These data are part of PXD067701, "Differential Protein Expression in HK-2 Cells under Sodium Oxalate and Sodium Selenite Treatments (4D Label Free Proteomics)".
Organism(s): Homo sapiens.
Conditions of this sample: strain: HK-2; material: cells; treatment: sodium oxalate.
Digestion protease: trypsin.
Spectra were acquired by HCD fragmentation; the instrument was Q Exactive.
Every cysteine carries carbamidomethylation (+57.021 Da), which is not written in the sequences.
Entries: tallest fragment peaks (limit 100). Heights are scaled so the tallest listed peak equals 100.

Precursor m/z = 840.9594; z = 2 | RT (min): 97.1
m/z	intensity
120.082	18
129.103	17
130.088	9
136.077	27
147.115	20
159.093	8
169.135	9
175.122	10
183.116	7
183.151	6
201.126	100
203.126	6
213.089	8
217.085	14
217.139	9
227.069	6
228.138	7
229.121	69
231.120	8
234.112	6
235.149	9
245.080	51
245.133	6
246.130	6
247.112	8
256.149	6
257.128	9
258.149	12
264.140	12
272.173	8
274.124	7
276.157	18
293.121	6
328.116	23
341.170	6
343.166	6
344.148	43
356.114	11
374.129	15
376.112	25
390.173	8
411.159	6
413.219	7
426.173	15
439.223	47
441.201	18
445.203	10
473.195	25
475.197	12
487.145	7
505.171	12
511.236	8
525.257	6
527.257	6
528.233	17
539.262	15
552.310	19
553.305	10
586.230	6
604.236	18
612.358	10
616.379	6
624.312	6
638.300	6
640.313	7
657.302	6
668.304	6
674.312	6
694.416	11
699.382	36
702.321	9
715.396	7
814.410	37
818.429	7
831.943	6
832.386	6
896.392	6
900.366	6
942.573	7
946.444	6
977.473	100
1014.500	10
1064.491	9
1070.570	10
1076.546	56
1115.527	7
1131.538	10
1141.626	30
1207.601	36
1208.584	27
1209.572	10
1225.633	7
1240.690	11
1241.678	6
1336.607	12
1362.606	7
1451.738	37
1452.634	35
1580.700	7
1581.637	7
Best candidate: no reliable match
Neutral mass: 1679.904 Da